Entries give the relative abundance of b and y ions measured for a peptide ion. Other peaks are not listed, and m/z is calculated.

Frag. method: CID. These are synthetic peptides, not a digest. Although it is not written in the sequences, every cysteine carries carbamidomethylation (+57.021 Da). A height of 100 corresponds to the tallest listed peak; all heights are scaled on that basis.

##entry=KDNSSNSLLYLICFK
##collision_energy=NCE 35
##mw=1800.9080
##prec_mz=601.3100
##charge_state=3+
peak_mz,intensity,annotation
223.106,1,b4²⁺
244.129,3,b2
284.152,2,y4²⁺
294.181,5,y2
340.694,9,y5²⁺
358.172,6,b3
367.159,5,b7²⁺
422.225,37,y6²⁺
423.701,11,b8²⁺
445.204,5,b4
454.212,46,y3
478.767,24,y7²⁺
480.243,39,b9²⁺
532.236,5,b5
535.309,4,y8²⁺
561.775,33,b10²⁺
567.296,100,y4
578.825,9,y9²⁺
618.317,38,b11²⁺
635.847,8,y10²⁺
646.279,3,b6
674.859,36,b12²⁺
679.363,3,y11²⁺
680.380,47,y5
722.879,3,y12²⁺
733.311,9,b7
754.874,10,b13²⁺
779.900,15,y13²⁺
828.409,19,b14²⁺
837.414,6,y14²⁺
843.443,76,y6
846.395,24,b8
956.527,18,y7
959.479,19,b9
1069.611,1,y8
1122.543,4,b10
1235.627,1,b11
1348.711,1,b12
END

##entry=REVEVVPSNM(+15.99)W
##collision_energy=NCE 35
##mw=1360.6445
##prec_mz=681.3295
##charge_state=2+
peak_mz,intensity,annotation
205.097,1,y1
286.151,1,b2
352.133,1,y2
385.219,1,b3
405.229,1,b7²⁺
466.175,1,y3
505.767,1,b9²⁺
514.262,2,b4
553.208,1,y4
579.285,9,b10²⁺
613.330,14,b5
650.260,92,y5
712.399,100,b6
749.329,12,y6
809.452,1,b7
848.397,1,y7
896.484,1,b8
977.440,1,y8
1010.527,2,b9
1076.508,1,y9
1157.562,2,b10
1205.551,1,y10
END

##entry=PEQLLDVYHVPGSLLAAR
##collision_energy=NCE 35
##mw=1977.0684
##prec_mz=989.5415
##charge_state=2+
peak_mz,intensity,annotation
317.193,1,y3
355.161,6,b3
430.277,1,y4
442.272,1,y9²⁺
468.245,5,b4
510.801,2,y10²⁺
543.361,2,y5
548.277,1,b9²⁺
581.329,4,b5
592.333,1,y11²⁺
597.811,1,b10²⁺
630.393,2,y6
641.867,1,y12²⁺
646.338,1,b11²⁺
674.848,1,b12²⁺
687.415,2,y7
696.356,11,b6
699.380,1,y13²⁺
718.364,1,b13²⁺
755.922,3,y14²⁺
784.468,100,y8
795.425,6,b7
812.464,3,y15²⁺
831.448,1,b15²⁺
876.494,6,y16²⁺
883.536,24,y9
902.486,2,b17²⁺
941.015,4,y17²⁺
958.488,13,b8
1020.595,32,y10
1095.547,27,b9
1183.658,40,y11
1194.615,70,b10
1282.727,23,y12
1291.668,1,b11
1348.690,1,b12
1397.754,18,y13
1435.722,2,b13
1510.838,6,y14
1548.806,1,b14
1623.922,2,y15
1661.890,2,b15
1732.927,2,b16
1751.980,1,y16
1803.964,1,b17
1881.023,1,y17
END

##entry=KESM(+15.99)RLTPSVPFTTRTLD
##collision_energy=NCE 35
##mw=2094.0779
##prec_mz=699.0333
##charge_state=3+
peak_mz,intensity,annotation
247.129,1,y2
258.145,1,b2
303.166,1,y5²⁺
345.177,1,b3
348.177,1,y3
353.690,1,y6²⁺
381.202,1,b6²⁺
427.224,1,y7²⁺
431.726,5,b7²⁺
475.751,58,y8²⁺
480.253,2,b8²⁺
492.212,1,b4
504.278,4,y4
523.769,8,b9²⁺
525.285,6,y9²⁺
573.303,45,b10²⁺
605.325,11,y5
617.327,14,y11²⁺
621.829,5,b11²⁺
648.313,8,b5
667.851,10,y12²⁺
706.373,21,y6
724.393,1,y13²⁺
745.887,2,b13²⁺
761.397,2,b6
796.411,2,b14²⁺
802.444,4,y14²⁺
853.441,17,y7
862.445,10,b7
874.462,3,b15²⁺
875.961,4,y15²⁺
919.477,17,y16²⁺
924.985,5,b16²⁺
950.494,100,y8
959.498,2,b8
981.527,4,b17²⁺
983.999,29,y17²⁺
1046.530,1,b9
1049.563,2,y9
1136.595,4,y10
1145.598,30,b10
1233.647,5,y11
1242.651,1,b11
1334.695,1,y12
1389.719,1,b12
1447.779,1,y13
END

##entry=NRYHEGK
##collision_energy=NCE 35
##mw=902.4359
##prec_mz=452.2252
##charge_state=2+
peak_mz,intensity,annotation
147.113,4,y1
204.134,43,y2
235.622,1,y4²⁺
271.151,9,b2
286.140,7,b4²⁺
333.177,14,y3
350.662,19,b5²⁺
379.172,30,b6²⁺
395.204,4,y6²⁺
434.215,50,b3
470.236,5,y4
571.274,68,b4
633.299,9,y5
700.316,100,b5
757.338,29,b6
789.400,1,y6
END

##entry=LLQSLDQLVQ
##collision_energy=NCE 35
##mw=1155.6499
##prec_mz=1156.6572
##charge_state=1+
peak_mz,intensity,annotation
355.234,1,b3
442.266,1,b4
487.287,1,y4
555.350,4,b5
602.314,1,y5
670.377,10,b6
715.398,1,y6
798.436,13,b7
802.430,3,y7
911.520,54,b8
930.489,5,y8
1010.588,100,b9
END

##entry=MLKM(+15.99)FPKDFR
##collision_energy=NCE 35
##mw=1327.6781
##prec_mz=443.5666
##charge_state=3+
peak_mz,intensity,annotation
175.119,1,y1
187.117,1,b3²⁺
219.111,1,y3²⁺
245.132,7,b2
260.635,1,b4²⁺
283.158,1,y4²⁺
322.187,100,y2
331.685,4,y5²⁺
334.169,1,b5²⁺
373.227,2,b3
382.695,1,b6²⁺
405.219,2,y6²⁺
437.214,4,y3
446.743,3,b7²⁺
478.737,11,y7²⁺
504.256,69,b8²⁺
520.262,1,b4
542.784,60,y8²⁺
565.309,2,y4
577.790,1,b9²⁺
599.326,34,y9²⁺
662.362,4,y5
667.331,2,b5
764.383,6,b6
809.430,3,y6
892.478,1,b7
956.466,2,y7
END

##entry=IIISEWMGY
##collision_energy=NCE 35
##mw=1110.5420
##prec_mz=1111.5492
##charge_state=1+
peak_mz,intensity,annotation
340.259,3,b3
370.143,2,y3
427.292,1,b4
556.222,24,y4
556.334,24,b5
685.265,5,y5
742.413,100,b6
772.297,16,y6
873.454,85,b7
885.381,21,y7
930.475,61,b8
998.465,1,y8
END

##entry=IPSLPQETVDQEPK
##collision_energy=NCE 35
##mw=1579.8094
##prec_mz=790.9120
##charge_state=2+
peak_mz,intensity,annotation
244.166,5,y2
298.176,8,b3
373.208,1,y3
411.260,8,b4
473.230,1,y8²⁺
501.267,11,y4
508.313,1,b5
537.259,1,y9²⁺
585.786,26,y10²⁺
616.294,5,y5
636.372,1,b6
642.328,6,y11²⁺
685.844,1,y12²⁺
715.362,3,y6
734.370,48,y13²⁺
765.414,4,b7
816.410,7,y7
866.462,1,b8
945.452,5,y8
965.530,2,b9
1073.511,2,y9
1080.557,16,b10
1170.564,100,y10
1208.616,2,b11
1283.648,5,y11
1337.658,9,b12
1370.680,9,y12
1434.711,1,b13
1467.733,1,y13
END

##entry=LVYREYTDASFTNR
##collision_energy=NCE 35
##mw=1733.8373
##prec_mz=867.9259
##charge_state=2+
peak_mz,intensity,annotation
289.162,1,y2
376.223,1,b3
390.210,2,y3
456.215,1,y8²⁺
463.243,1,b7²⁺
532.324,4,b4
537.278,36,y4
556.275,1,b9²⁺
602.267,2,y10²⁺
624.310,4,y5
661.367,5,b5
673.325,1,b11²⁺
680.318,3,y11²⁺
695.347,90,y6
761.850,5,y12²⁺
780.870,5,b13²⁺
810.374,9,y7
811.384,5,y13²⁺
824.430,13,b6
911.422,7,y8
925.478,2,b7
1040.505,100,b8
1074.485,11,y9
1111.542,5,b9
1198.574,4,b10
1203.528,14,y10
1345.642,5,b11
1446.690,3,b12
1560.733,4,b13
END